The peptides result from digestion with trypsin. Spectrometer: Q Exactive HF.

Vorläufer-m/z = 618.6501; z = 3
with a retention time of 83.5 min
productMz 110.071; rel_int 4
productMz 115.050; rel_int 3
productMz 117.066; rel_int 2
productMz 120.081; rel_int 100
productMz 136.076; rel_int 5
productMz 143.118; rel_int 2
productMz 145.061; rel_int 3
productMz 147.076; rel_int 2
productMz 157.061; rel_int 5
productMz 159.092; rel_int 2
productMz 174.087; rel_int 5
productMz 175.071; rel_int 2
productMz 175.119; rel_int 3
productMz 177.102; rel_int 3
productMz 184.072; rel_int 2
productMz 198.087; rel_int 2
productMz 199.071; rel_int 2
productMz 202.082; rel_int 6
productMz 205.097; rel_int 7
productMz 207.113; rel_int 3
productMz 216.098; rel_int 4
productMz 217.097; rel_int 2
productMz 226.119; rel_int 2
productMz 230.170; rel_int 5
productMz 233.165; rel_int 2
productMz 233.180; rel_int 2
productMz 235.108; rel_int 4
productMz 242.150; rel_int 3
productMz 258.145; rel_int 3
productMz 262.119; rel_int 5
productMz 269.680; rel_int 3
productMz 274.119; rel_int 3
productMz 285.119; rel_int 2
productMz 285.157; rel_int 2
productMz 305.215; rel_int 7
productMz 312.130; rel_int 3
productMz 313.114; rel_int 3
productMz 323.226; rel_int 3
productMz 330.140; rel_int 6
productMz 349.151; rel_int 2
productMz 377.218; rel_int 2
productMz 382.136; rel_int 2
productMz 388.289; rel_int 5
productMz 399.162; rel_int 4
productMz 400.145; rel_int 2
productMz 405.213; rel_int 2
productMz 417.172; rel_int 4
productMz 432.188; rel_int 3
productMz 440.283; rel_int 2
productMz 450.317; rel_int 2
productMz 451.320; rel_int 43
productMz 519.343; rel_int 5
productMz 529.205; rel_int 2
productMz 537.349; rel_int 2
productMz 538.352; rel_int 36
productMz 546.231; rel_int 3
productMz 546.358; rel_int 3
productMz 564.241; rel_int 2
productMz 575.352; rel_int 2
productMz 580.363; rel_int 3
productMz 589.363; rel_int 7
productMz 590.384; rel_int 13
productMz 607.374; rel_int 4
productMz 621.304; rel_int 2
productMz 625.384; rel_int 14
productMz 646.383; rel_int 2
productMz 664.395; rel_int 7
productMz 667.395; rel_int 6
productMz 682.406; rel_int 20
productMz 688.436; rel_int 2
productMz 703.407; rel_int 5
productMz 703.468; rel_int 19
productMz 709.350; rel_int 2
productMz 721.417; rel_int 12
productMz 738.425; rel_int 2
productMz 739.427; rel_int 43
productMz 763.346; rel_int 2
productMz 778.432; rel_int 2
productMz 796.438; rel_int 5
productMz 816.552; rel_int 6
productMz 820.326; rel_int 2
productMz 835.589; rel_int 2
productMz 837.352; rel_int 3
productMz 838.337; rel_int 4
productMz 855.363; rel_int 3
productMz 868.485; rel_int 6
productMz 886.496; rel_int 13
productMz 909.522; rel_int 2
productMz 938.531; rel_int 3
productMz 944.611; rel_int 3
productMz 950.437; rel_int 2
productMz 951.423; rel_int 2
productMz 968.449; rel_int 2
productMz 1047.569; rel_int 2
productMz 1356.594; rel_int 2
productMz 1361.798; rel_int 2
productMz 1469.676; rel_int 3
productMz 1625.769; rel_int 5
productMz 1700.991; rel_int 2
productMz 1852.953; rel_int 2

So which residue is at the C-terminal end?
K = lysine.

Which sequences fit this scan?
1) NSQSFFSGLFGGSSK(tmtpro)	confident

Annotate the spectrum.
115.05 is internal-GG; 117.07 is internal-SG-CO; 120.08 is imm F; 145.06 is internal-SG; 147.08 is internal-SS-CO; 157.06 is internal-SS-H2O; 174.09 is a2; 175.07 is internal-SS; 177.10 is internal-FG-CO; 184.07 is b2-H2O; 198.09 is internal-SQ-H2O; 202.08 is b2; 205.10 is internal-FG; 207.11 is internal-SF-CO; 216.10 is internal-SQ; 217.10 is internal-SF-H2O; 235.11 is internal-SF; 258.15 is internal-SGL; 262.12 is internal-FGG; 269.68 is y2^2; 305.22 is tag ion; 312.13 is b3-H2O; 313.11 is b3-NH3; 330.14 is b3; 349.15 is internal-FGGS; 399.16 is b4-H2O; 400.15 is b4-NH3; 405.21 is internal-FSGL; 417.17 is b4; 451.32 is y1; 538.35 is y2; 546.23 is b5-H2O; 564.24 is b5; 607.37 is y3-H2O; 625.38 is y3; 664.40 is y4-H2O; 682.41 is y4; 721.42 is y5-H2O; 739.43 is y5; 837.35 is b8-H2O; 838.34 is b8-NH3; 855.36 is b8; 868.49 is y6-H2O; 886.50 is y6; 950.44 is b9-H2O; 951.42 is b9-NH3; 968.45 is b9

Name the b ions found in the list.
b2, b3, b4, b5, b8 and b9.

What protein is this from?
Alpha-soluble NSF attachment protein (Napa, P54921), residues 23 to 37.

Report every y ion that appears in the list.
y1, y2, y3, y4, y5 and y6.

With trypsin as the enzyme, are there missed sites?
Missed sites: 0.